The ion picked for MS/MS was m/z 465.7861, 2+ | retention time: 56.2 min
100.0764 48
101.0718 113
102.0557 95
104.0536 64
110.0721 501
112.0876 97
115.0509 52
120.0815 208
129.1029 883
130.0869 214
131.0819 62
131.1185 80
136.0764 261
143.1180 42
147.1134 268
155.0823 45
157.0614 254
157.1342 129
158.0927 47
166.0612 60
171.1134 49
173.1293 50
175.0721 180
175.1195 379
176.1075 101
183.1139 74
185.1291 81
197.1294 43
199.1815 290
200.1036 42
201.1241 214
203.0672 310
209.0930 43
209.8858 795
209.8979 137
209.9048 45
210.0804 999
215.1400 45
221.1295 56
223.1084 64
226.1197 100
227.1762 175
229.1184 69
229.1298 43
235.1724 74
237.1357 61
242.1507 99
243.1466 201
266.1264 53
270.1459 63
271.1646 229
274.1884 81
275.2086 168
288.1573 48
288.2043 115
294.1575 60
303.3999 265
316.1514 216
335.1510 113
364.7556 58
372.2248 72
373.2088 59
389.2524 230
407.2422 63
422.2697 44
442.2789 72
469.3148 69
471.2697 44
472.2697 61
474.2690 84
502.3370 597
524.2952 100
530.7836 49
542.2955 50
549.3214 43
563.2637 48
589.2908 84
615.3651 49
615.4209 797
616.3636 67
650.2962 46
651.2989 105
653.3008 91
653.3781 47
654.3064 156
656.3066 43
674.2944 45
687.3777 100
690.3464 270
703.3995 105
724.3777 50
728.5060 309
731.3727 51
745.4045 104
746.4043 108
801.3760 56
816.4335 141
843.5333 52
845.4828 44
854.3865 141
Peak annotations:
  129.1029 y1-H2O
  130.0869 y1-NH3
  147.1134 y1
  175.0721 a2
  203.0672 b2
  275.2086 y2
  288.1573 a3
  316.1514 b3
  364.7556 y6++
  372.2248 y3-NH3
  389.2524 y3
  422.2697 y7++
  469.3148 internal-LLNK
  502.3370 y4
  615.4209 y5
  728.5060 y6
  843.5333 y7
Best hit: SDILLNKK
Reliability: secure
Alternative assignments: none in contention
Formula: C41H75N11O13 | Calculated monoisotopic mass: 929.5546 Da | Mass error: +3.3 ppm | Bond coverage: 7 of 7 | Protein: Large ribosomal subunit protein bL20m (mRpL20, Q9VU36) | Protein positions: 93-100 | Residues whose order the peaks leave open: none

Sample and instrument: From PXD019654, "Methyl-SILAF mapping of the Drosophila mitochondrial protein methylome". Sample species: Drosophila melanogaster. Proteolysis: trypsin. The technique used to fragment the peptides was HCD.